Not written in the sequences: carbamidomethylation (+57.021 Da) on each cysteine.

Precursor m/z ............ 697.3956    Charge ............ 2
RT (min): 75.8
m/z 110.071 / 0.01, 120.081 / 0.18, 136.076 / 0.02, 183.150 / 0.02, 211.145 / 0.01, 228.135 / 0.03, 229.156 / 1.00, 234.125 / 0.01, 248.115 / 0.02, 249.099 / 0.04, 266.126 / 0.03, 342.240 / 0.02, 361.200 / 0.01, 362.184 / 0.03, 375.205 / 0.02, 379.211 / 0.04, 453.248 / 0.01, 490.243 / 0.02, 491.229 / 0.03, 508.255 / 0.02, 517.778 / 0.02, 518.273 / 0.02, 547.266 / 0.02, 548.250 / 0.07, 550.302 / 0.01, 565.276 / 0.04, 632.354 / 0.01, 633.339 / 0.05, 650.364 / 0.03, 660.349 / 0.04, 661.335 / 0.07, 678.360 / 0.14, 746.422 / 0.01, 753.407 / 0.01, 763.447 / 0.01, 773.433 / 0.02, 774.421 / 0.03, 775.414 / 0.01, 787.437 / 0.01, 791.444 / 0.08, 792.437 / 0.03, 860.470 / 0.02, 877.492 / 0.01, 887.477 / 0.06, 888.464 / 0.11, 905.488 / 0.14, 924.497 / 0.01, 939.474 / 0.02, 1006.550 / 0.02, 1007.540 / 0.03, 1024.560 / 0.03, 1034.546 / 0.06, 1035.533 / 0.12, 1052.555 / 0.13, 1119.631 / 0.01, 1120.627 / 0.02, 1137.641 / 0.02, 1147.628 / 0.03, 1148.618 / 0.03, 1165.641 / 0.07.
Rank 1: QHLEGILNFLPL - near certain
Modified residues: none; Calculated mass: 1392.7765 Da; Precursor error: +0.1 ppm; Matched intensity: 90%; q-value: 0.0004; Protein's organism: Zalophus californianus; Order not shown by the fragments: Q1-H2, P11-L12
Matched peaks: {"H immonium": 110.07, "F immonium": 120.08, "y2-H2O": 211.15, "internal LN": 228.14, "y2": 229.16, "b2-H2O": 248.12, "b2-NH3": 249.10, "b2": 266.13, "y3": 342.24, "b3-H2O": 361.20, "b3-NH3": 362.18, "internal LNF": 375.21, "b3": 379.21, "b8++": 453.25, "b4-H2O": 490.24, "b4-NH3": 491.23, "b4": 508.26, "b9-H2O++": 517.78, "b9-NH3++": 518.27, "b5-H2O": 547.27, "b5-NH3": 548.25, "b5": 565.28, "a6": 650.36, "b6-H2O": 660.35, "b6-NH3": 661.34, "b6": 678.36, "a7": 763.45, "b7-H2O": 773.43, "b7-NH3": 774.42, "b7": 791.44, "a8": 877.49, "b8-H2O": 887.48, "b8-NH3": 888.46, "b8": 905.49, "a9": 1024.56, "b9-H2O": 1034.55, "b9-NH3": 1035.53, "b9": 1052.56, "a10": 1137.64, "b10-H2O": 1147.63, "b10-NH3": 1148.62, "b10": 1165.64}

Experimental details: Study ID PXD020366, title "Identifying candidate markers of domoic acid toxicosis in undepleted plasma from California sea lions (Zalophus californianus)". Species: Zalophus californianus. Conditions of this sample: material: plasma, undepleted. For digestion, trypsin was used. The instrument used was Orbitrap Fusion Lumos.